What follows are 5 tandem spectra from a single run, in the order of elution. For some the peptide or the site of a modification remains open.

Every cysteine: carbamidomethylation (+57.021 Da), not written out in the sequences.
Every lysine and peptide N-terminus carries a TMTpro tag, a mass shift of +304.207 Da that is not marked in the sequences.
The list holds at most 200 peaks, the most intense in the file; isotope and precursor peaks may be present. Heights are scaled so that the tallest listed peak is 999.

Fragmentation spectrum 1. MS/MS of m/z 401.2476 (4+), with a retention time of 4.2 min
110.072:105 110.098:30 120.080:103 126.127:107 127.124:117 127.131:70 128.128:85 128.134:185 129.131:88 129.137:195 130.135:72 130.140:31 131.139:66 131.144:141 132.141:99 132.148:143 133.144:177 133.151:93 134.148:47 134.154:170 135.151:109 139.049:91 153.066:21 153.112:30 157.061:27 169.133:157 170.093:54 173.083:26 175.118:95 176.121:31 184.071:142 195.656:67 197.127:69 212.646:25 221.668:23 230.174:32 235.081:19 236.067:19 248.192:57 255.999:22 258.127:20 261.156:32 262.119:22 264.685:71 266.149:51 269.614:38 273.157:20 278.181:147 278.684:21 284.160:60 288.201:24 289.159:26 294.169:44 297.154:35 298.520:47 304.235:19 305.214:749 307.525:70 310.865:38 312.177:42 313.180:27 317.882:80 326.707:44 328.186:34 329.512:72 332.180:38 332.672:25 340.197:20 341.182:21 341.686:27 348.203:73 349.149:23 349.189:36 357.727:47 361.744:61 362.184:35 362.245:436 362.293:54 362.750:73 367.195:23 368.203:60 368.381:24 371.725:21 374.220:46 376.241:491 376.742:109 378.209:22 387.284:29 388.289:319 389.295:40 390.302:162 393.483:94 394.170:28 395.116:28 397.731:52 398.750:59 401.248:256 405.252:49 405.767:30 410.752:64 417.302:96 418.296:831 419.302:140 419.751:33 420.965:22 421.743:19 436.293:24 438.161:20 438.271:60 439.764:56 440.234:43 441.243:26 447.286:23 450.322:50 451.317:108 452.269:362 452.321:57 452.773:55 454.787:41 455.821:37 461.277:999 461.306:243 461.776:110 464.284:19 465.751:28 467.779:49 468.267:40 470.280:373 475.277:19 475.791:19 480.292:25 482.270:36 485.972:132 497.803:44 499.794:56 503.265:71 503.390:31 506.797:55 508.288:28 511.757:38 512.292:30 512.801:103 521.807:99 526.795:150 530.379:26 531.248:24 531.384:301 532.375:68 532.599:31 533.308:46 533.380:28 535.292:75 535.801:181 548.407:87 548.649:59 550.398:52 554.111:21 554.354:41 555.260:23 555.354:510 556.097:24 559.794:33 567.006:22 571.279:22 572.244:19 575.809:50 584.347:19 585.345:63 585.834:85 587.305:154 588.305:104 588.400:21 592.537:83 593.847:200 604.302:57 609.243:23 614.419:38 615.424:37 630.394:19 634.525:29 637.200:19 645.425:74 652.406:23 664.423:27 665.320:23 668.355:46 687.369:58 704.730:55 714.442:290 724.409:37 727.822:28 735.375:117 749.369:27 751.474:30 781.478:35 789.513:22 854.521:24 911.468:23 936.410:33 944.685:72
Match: none found

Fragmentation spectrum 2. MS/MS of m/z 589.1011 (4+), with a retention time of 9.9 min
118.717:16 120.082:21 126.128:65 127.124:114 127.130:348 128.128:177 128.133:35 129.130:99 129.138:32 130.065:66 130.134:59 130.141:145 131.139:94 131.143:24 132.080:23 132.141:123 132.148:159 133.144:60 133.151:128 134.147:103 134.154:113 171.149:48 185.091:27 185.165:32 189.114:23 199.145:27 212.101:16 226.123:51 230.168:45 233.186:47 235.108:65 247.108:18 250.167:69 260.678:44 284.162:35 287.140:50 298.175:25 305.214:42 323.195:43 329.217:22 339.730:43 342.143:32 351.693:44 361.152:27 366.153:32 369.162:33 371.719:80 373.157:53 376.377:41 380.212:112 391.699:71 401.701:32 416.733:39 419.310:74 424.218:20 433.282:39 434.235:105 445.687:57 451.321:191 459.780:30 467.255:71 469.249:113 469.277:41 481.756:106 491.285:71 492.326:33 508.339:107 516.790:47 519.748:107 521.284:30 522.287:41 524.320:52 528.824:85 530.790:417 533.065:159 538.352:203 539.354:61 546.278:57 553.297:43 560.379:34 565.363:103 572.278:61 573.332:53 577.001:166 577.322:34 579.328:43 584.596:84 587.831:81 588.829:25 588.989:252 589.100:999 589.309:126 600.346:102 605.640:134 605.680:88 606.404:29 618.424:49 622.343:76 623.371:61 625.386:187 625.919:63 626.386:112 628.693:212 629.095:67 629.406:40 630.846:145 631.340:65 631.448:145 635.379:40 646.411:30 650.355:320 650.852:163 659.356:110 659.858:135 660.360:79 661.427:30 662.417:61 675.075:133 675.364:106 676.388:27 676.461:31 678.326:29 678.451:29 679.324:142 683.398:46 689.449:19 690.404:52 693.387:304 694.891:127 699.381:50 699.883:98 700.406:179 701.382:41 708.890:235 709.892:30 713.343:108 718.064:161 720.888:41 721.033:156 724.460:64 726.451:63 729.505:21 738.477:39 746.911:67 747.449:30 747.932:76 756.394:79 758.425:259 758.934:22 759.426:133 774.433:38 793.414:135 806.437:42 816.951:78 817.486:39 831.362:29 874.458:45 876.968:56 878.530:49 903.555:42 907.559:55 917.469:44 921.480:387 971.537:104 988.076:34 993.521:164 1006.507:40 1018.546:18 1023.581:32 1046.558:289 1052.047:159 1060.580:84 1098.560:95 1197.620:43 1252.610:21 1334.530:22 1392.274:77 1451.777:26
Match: VYHAGEVLSGVVVISSK via the M+1 peak
Est. probability: 99%
Mods: only the fixed ones
Monoisotopic mass: 2351.3710 Da
Fragment assignments: 126.13: tag reporter | 127.12: tag reporter | 127.13: tag reporter | 128.13: tag reporter | 128.13: tag reporter | 129.13: tag reporter | 129.14: tag reporter | 130.13: tag reporter | 130.14: tag reporter | 131.14: tag reporter | 131.14: tag reporter | 132.14: tag reporter | 132.15: tag reporter | 133.14: tag reporter | 133.15: tag reporter | 134.15: tag reporter | 134.15: tag reporter | 260.68: y2-H2O++ | 305.21: tag ion | 416.73: b5++ | 451.32: y1 | 530.79: b7++ | 538.35: y2 | 539.35: y2 M+1 | 584.60: p-NH3++++ | 625.39: y3 | 626.39: y3 M+1 | 630.85: b9++ | 650.36: b10-H2O++ | 650.85: b10-H2O++ M+1 | 659.36: b10++ | 659.86: b10++ M+1 | 660.36: b10++ M+2 | 699.88: b11-H2O++ | 708.89: b11++ | 738.48: y4 | 758.43: b12++ | 1060.58: b7

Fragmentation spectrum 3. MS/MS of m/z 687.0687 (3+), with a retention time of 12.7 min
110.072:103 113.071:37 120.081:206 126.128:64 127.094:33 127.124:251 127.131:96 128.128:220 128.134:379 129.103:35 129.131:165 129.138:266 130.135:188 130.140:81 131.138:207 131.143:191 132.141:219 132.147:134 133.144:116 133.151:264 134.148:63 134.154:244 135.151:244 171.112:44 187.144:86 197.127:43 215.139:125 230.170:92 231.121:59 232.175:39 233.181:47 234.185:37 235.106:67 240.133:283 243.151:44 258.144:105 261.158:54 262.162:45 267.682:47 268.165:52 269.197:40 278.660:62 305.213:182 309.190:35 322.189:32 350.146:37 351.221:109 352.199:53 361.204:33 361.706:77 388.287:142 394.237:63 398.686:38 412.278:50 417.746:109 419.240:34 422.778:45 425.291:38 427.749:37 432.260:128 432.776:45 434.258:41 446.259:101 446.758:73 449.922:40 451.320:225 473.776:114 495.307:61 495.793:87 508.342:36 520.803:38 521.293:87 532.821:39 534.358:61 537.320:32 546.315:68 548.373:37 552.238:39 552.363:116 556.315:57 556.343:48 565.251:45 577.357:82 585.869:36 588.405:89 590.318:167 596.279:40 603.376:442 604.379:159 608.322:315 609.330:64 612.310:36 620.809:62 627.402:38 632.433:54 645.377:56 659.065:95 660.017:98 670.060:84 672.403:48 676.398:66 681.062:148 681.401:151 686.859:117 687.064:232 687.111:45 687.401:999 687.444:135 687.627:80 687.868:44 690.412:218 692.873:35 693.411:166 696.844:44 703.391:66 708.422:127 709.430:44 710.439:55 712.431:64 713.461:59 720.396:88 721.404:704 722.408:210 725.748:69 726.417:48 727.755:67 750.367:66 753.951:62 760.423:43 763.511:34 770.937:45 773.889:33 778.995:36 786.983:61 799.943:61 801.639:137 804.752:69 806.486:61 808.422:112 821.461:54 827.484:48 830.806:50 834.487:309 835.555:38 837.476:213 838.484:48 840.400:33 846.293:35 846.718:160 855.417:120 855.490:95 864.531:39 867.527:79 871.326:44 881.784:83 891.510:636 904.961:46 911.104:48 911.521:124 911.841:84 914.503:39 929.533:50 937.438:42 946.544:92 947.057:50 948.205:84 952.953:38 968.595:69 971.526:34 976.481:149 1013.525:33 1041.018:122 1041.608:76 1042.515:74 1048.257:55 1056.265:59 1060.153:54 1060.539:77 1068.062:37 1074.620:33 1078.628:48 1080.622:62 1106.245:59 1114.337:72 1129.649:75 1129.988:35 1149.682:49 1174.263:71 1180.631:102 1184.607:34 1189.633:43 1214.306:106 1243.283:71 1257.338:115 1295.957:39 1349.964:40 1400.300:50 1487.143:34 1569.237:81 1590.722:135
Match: ESSIIGVTLFSS[-18.0106]TK
Est. probability: 45%
Close rivals: ESSIIGVTLFS[-18.0106]STK [25%]; ESSIIGVTLFSST[-18.0106]K [20%]
The doubt is over which residue is modified.
Fragment assignments, taking the likeliest candidate: 120.08: immonium F | 126.13: tag reporter | 127.12: tag reporter | 127.13: tag reporter | 128.13: tag reporter | 128.13: tag reporter | 129.13: tag reporter | 129.14: tag reporter | 130.14: tag reporter | 130.14: tag reporter | 131.14: tag reporter | 131.14: tag reporter | 132.14: tag reporter | 132.15: tag reporter | 133.14: tag reporter | 133.15: tag reporter | 134.15: tag reporter | 134.15: tag reporter | 135.15: tag reporter | 240.13: internal-GVT-H2O | 258.14: internal-GVT | 267.68: y2-H2O++ | 305.21: tag ion | 419.24: y5-H2O++ | 434.26: b1 | 451.32: y1 | 521.29: b2 | 534.36: y2-H2O | 552.36: y2 | 603.38: y3-H2O | 604.38: y3-H2O M+1 | 608.32: b3 | 609.33: b3 M+1 | 681.06: p-H2O+++ | 681.40: p-H2O+++ M+1 | 687.06: p+++ | 690.41: y4-H2O | 693.41: a4 | 703.39: b4-H2O | 708.42: y4 | 709.43: y4 M+1 | 721.40: b4 | 722.41: b4 M+1 | 834.49: b5 | 837.48: y5-H2O | 838.48: y5-H2O M+1 | 855.49: y5 | 891.51: b6

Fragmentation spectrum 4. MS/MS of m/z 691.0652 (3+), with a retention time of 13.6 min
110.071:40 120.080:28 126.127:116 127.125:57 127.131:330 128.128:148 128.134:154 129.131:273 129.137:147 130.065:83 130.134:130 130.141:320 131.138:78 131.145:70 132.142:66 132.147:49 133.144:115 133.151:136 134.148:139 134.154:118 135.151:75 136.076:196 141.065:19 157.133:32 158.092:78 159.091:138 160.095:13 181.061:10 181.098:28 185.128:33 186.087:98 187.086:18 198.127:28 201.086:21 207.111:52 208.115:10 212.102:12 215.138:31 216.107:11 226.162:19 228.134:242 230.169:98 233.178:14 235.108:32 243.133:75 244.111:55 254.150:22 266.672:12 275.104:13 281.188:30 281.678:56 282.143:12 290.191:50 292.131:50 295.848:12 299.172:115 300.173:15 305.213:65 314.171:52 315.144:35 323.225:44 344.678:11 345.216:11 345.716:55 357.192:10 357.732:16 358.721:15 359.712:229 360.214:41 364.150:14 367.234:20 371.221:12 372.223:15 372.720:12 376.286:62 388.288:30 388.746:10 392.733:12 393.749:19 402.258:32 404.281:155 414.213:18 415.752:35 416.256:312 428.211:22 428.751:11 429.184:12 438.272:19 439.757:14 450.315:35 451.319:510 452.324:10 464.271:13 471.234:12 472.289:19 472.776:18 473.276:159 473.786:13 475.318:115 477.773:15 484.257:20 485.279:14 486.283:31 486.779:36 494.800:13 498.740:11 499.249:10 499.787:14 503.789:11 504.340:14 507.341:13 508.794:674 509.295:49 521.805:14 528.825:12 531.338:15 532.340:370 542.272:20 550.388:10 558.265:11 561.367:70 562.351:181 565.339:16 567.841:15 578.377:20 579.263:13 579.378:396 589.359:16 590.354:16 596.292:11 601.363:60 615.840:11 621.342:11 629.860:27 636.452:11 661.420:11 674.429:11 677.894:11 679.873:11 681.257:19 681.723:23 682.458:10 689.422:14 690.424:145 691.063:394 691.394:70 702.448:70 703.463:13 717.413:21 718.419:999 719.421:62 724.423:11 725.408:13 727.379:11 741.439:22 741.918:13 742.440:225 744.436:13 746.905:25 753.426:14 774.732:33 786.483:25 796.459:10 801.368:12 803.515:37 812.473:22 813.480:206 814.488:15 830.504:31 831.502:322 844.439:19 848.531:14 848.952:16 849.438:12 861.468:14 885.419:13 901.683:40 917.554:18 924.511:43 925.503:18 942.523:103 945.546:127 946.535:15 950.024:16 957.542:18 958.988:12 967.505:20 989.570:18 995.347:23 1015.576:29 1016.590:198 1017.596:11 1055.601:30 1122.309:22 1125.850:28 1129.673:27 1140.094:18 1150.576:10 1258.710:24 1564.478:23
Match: VAGWINALEAYQK
Est. probability: 99%
Mods: only the fixed ones
Monoisotopic mass: 2070.1759 Da
Specificity: one end was not made by the enzyme
Fragment assignments: 126.13: tag reporter | 127.13: tag reporter | 127.13: tag reporter | 128.13: tag reporter | 128.13: tag reporter | 129.13: tag reporter | 129.14: tag reporter | 130.13: tag reporter | 130.14: tag reporter | 131.14: tag reporter | 131.15: tag reporter | 132.14: tag reporter | 132.15: tag reporter | 133.14: tag reporter | 133.15: tag reporter | 134.15: tag reporter | 134.15: tag reporter | 135.15: tag reporter | 136.08: immonium Y | 157.13: internal-AL-CO | 158.09: internal-NA-CO | 159.09: immonium W | 160.10: immonium W M+1 | 185.13: internal-AL | 186.09: internal-NA | 201.09: internal-EA | 207.11: internal-AY-CO | 208.12: internal-AY-CO M+1 | 215.14: internal-LE-CO | 226.16: y1++ | 228.13: internal-IN | 235.11: internal-AY | 243.13: internal-LE | 281.68: y2-NH3++ | 290.19: y2++ | 292.13: internal-YQ | 299.17: internal-INA | 300.17: internal-INA M+1 | 305.21: tag ion | 314.17: internal-ALE | 315.14: internal-AGW | 357.19: internal-GWI | 364.15: internal-EAY | 376.29: a1 | 404.28: b1 | 414.21: internal-WIN | 428.21: internal-NALE | 451.32: y1 | 452.32: y1 M+1 | 471.23: internal-GWIN | 475.32: b2 | 504.34: a3 | 532.34: b3 | 561.37: y2-H2O | 562.35: y2-NH3 | 579.38: y2 | 690.42: a4 | 691.06: p+++ | 691.39: p+++ M+1 | 718.42: b4 | 719.42: b4 M+1 | 725.41: y3-NH3 | 742.44: y3 | 796.46: y4-NH3 | 813.48: y4 | 814.49: y4 M+1 | 831.50: b5 | 917.55: a6 | 924.51: y5-H2O | 942.52: y5 | 945.55: b6 | 1016.59: b7 | 1017.60: b7 M+1 | 1055.60: y6 | 1129.67: b8 | 1258.71: b9

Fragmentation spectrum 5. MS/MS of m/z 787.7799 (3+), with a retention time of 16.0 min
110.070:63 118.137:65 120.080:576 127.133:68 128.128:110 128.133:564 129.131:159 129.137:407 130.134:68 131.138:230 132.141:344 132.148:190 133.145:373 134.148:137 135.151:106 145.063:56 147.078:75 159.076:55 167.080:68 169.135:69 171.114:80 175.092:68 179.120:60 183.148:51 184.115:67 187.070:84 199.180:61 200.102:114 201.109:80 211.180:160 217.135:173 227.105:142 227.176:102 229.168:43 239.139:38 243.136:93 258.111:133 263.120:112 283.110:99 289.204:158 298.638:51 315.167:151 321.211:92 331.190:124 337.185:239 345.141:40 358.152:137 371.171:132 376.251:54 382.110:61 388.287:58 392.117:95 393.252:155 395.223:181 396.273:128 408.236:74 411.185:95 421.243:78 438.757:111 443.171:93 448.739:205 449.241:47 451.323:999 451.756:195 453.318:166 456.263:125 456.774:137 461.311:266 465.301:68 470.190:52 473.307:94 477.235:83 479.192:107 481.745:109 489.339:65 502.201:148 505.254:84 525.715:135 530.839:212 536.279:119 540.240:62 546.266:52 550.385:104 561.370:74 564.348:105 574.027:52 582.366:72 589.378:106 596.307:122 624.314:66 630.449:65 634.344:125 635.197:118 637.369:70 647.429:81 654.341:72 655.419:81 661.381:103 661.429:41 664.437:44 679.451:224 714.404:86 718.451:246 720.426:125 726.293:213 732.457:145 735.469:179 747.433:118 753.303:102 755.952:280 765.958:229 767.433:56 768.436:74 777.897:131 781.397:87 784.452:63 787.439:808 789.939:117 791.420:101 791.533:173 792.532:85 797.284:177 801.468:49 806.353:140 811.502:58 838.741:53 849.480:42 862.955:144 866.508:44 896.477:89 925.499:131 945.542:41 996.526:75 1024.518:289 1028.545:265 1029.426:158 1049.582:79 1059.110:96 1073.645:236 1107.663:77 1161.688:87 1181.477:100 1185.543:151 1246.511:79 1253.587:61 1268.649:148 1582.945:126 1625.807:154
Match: ALDYEQMLLLMANVK via the M+1 peak
Est. probability: 75%
Fragment assignments: 127.13: tag reporter | 128.13: tag reporter | 128.13: tag reporter | 129.13: tag reporter | 129.14: tag reporter | 130.13: tag reporter | 131.14: tag reporter | 132.14: tag reporter | 132.15: tag reporter | 133.15: tag reporter | 134.15: tag reporter | 135.15: tag reporter | 376.25: b1 | 451.32: y1 | 489.34: b2 | 550.39: y2 | 664.44: y3 | 718.45: y4-NH3 | 735.47: y4 | 767.43: b4 | 768.44: b4 M+1 | 849.48: y5-NH3 | 866.51: y5 | 896.48: b5 | 996.53: a6 | 1024.52: b6 | 1268.65: b8

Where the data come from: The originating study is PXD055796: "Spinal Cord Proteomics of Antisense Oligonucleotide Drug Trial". The sample material stems from Homo sapiens. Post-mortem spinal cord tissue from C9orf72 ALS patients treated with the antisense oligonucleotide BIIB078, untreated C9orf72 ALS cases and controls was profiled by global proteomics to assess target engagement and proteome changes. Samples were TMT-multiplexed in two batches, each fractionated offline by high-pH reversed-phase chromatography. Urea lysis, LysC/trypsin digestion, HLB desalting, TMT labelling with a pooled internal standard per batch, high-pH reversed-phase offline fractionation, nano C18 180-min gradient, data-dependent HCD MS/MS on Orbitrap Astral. Recorded for this sample: run type: fraction series; material: spinal cord tissue; extract: high-pH reversed-phase peptide fraction; fraction: 25. Enzymatic digestion was performed using trypsin. Instrument and fragmentation method: Orbitrap Astral, HCD.